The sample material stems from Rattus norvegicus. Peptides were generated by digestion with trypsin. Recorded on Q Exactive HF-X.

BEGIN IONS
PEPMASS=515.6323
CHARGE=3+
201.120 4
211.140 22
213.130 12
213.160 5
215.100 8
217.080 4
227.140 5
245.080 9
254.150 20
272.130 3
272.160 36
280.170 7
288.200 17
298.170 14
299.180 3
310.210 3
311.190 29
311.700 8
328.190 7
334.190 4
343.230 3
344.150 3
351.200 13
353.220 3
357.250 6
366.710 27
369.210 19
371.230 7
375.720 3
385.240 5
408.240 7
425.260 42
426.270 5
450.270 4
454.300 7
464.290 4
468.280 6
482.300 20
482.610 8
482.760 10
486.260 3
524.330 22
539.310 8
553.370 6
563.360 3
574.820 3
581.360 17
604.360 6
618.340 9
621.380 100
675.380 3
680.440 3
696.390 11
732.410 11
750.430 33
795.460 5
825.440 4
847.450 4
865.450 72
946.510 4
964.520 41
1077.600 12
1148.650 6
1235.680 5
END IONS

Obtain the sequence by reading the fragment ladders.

Precursor (3+) at m/z 515.6323: neutral mass 1543.875 Da.

y series, C-terminal end first, starting from the mass of water plus a proton (19.018):
y2 288.200: +269.182 = perhaps L/I + R (order unknown)
y3 425.260: +137.060 = H
y4 524.330: +99.070 = V
y5 621.380: +97.050 = P
y6 750.430: +129.050 = E
y7 865.450: +115.020 = D
y8 964.520: +99.070 = V
y9 1077.600: +113.080 = L/I
y10 1148.650: +71.050 = A
y11 1235.680: +87.030 = S
Remainder from the last y ion to MH+: 309.20 = a gap (residues unknown)

b ions: N-terminus first, starting mass one proton (1.007):
b(n) 310.210: +309.203 = a gap (residues unknown)
b(n) 468.280: +158.070 = perhaps A + S, or G + T (order unknown)
b(n) 581.360: +113.080 = L/I
b(n) 680.440: +99.080 = V
b(n) 795.460: +115.020 = D

Result: (309.203 Da)SALVDEPVH(269.182 Da), incomplete where a mass is shown. L stands for leucine or isoleucine, which have the same mass.

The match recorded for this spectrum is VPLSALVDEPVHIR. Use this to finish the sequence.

- VPL: calculated 309.205, observed 309.203
- IR: calculated 269.185, observed 269.182
Peptide mass: 1543.872 Da (calculated).

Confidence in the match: 99%
Annotation: y(5) 621.38, y(7) 865.45, y(3) 425.26, y(8) 964.52, LSA internal 272.16, y(6) 750.43, y(5)++ 311.19, y(6)-H2O++ 366.71, y(4) 524.33, LSA-H2O internal 254.15, PLSA internal 369.21, y(2) 288.20, b(6) 581.36, y(9) 1077.60, y(6)-H2O 732.41, y(8)++ 482.76, y(11)++ 618.34, y(13)+++ 482.61, VD internal 215.10, y(9)++ 539.31, SALV internal 371.23, y(3)-NH3 408.24, a(6) 553.37, y(5)-NH3 604.36, b(5) 468.28, y(10) 1148.65, y(11) 1235.68, LV internal 213.16, b(8) 795.46, b(5)-H2O 450.27, y(7)-H2O 847.45, y(8)-H2O 946.51, y(10)++ 574.82, b(6)-H2O 563.36, b(7) 680.44, b(3) 310.21, y(6)++ 375.72